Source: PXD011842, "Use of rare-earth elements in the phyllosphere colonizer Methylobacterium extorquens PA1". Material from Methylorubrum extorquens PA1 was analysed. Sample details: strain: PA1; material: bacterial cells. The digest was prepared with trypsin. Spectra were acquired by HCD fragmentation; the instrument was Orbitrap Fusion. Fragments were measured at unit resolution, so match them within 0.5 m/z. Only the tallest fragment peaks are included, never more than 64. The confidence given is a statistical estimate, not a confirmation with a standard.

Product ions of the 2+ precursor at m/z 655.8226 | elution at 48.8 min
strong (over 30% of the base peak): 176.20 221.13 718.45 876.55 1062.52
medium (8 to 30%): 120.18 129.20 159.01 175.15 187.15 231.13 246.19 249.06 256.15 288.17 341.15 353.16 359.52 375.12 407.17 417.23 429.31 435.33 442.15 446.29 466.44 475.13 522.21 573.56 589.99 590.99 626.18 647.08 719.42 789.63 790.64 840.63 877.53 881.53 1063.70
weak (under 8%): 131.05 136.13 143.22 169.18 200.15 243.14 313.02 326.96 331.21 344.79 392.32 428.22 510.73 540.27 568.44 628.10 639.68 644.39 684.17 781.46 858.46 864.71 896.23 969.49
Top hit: FTGESAPVFEAR
How sure: 99%
Modifications: none
Theoretical neutral mass: 1309.6303 Da
Precursor mass error: +0.3 ppm
Matched intensity: 49%
Backbone bonds with an ion: 6 of 11
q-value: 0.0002
Species: Methylorubrum extorquens
Stretches of unproven order: F1-T2, G3-E4, S5-A6, P7-F9
Peaks accounted for:
175.15	y1
221.13	a2
231.13	b2-H2O
246.19	y2
249.06	b2
288.17	b3-H2O
375.12	y3
407.17	a4
417.23	b4-H2O
435.33	b4
522.21	b5 or y4
647.08	p-H2O++
718.45	y6
719.42	y6 iso1
789.63	y7 or b8
858.46	y8-H2O
876.55	y8
1062.52	y10
1063.70	y10 iso1